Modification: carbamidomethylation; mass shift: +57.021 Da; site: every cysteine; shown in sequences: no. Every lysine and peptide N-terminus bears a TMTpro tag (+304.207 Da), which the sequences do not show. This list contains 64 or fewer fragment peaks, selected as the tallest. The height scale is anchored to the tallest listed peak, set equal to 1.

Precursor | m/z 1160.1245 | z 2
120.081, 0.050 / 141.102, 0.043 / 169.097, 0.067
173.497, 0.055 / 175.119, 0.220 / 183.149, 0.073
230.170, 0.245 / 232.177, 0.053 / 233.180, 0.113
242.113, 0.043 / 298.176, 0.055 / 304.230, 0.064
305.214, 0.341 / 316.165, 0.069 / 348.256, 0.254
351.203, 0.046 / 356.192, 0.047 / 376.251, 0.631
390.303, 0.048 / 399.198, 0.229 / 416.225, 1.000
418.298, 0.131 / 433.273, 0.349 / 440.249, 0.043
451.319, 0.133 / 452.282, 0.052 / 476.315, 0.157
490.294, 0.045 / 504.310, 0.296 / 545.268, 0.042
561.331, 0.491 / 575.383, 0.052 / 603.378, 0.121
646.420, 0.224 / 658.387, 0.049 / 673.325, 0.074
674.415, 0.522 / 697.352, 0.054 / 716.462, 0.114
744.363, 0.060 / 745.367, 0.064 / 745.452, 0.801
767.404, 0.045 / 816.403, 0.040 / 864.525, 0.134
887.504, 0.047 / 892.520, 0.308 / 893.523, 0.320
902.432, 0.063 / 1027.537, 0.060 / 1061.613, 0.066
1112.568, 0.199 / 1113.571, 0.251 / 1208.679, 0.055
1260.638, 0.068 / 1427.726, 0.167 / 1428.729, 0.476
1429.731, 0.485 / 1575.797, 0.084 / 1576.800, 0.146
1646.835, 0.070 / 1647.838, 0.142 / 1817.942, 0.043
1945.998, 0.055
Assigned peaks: {"416.23": "y(4)", "745.45": "b(6)", "376.25": "b(1)", "674.42": "b(5)", "561.33": "b(4)", "433.27": "b(2)", "305.21": "whole tag", "893.52": "b(7) isotope", "892.52": "b(7)", "504.31": "b(3)", "348.26": "a(1)", "1113.57": "y(12) isotope", "399.20": "y(4)-NH3", "646.42": "a(5)", "175.12": "y(1)", "1112.57": "y(12)", "1427.73": "y(15)", "476.32": "a(3)", "864.53": "a(7)", "673.33": "y(7)", "316.17": "int. AFP", "169.10": "int. PA", "902.43": "y(10)", "744.36": "y(8)", "298.18": "int. PLS", "120.08": "imm(F)", "440.25": "int. PLSAA", "242.11": "int. PGS", "141.10": "int. PA-CO", "545.27": "y(5)"}
Sequence: AGAGLAFPAFPLSAAGAEPGSR
Posterior probability: 99%
Theoretical neutral mass: 2318.2344 Da
Backbone bonds with an ion: 14 of 21
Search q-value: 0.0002
Protein match: D-ribitol-5-phosphate cytidylyltransferase (Crppa, Q5S6T3)
Position in protein: 20-41
Neutral mass: 2318.234 Da
Order not shown by the fragments: P8-F10, P11-L12, S13-A14, G16-A17, P19-S21

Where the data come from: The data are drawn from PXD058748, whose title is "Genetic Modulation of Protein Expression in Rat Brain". The biological material was derived from Rattus norvegicus. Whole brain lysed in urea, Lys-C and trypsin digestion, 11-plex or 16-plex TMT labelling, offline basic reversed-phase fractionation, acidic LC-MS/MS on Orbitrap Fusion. Recorded for this sample: material: whole brain. The protease used was trypsin. Which instrument and fragmentation? Orbitrap Fusion and HCD.